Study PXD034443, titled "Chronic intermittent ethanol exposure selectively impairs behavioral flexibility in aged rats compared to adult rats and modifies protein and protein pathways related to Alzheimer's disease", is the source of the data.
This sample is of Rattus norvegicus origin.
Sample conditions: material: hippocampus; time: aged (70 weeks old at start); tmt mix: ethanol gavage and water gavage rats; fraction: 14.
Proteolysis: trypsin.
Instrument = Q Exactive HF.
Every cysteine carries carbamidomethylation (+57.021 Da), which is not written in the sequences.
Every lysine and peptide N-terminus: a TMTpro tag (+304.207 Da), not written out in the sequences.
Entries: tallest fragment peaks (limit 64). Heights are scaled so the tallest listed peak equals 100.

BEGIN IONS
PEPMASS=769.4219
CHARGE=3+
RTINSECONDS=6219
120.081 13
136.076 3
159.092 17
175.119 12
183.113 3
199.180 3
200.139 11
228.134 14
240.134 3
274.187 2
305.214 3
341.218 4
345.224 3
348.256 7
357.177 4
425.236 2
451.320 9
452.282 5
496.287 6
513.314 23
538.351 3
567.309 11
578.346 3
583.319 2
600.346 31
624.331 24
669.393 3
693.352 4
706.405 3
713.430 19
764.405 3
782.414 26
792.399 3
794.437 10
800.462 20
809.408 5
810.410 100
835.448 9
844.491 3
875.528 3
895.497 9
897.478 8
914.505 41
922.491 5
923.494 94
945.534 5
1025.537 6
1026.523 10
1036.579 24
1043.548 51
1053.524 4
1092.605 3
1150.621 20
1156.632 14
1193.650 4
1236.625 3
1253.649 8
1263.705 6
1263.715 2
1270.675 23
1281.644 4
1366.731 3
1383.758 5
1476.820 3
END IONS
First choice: FDGWLINIENSLSPAAVR - very high
Mods: only the fixed ones | Chemical formula: C99[13C]7H165N25[15N]2O30 | Theoretical neutral mass: 2305.2391 Da | Mass error: +2.1 ppm | Share of listed intensity explained: 86%
Peaks accounted for: b4+ = 810.410; b5+ = 923.494; y10+ = 1043.548; y9+ = 914.505; y6+ = 600.346; a4+ = 782.414; b3+ = 624.331; b6+ = 1036.579; y12+ = 1270.675; y5+ = 513.314; b7+ = 1150.621; y8+ = 800.462; y7+ = 713.430; imm. W = 159.092; int. IN = 228.134; y11+ = 1156.632; imm. F = 120.081; y1+ = 175.119; b2+ = 567.309; int. IN-CO = 200.139; y10-NH3+ = 1026.523; a5+ = 895.497; y12-NH3+ = 1253.649; y9-NH3+ = 897.478; y10-H2O+ = 1025.537; y5-NH3+ = 496.287; b8+ = 1263.705; y13+ = 1383.758; b1+ = 452.282; int. LIN = 341.218; int. NIE = 357.177; int. PAA = 240.134; intact tag = 305.214; y3+ = 345.224; b4-H2O+ = 792.399; y13-NH3+ = 1366.731; y2+ = 274.187; y6-NH3+ = 583.319